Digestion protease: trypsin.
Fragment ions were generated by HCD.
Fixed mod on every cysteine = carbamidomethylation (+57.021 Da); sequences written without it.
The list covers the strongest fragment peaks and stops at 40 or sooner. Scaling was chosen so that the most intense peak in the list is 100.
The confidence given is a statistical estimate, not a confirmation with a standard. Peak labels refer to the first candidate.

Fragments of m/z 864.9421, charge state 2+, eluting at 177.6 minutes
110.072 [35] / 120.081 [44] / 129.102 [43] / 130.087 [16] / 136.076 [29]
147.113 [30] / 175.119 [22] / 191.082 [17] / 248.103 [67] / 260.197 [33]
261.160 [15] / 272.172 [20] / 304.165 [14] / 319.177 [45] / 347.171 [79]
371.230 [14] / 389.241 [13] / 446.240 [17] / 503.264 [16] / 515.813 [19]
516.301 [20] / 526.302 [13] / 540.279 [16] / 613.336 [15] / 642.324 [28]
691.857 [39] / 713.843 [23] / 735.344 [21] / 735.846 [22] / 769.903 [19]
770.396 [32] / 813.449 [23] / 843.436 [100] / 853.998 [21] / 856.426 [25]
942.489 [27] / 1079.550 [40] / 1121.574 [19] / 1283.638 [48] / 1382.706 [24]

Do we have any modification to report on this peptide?
Yes; carbamylation on the N-terminus.

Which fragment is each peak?
mz,ion
347.171,b3
248.103,b2
1283.638,y11
319.177,a3
120.081,F immonium
129.102,y1-H2O
1079.550,y9
691.857,y12²⁺
110.072,H immonium
260.197,y2
147.113,y1
642.324,y11²⁺
942.489,y8
856.426,parent-NH3²⁺
1382.706,y12
813.449,y7
735.846,b13²⁺ iso1
735.344,b13²⁺
769.903,y14²⁺
446.240,b4
191.082,b1
540.279,y9²⁺
503.264,b5
130.087,y1-NH3
613.336,y5
304.165,int(VGF)
371.230,y3-H2O
389.241,y3
526.302,y4

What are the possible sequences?
[Carbamyl]-FGVVGFHESLSHELK [99%]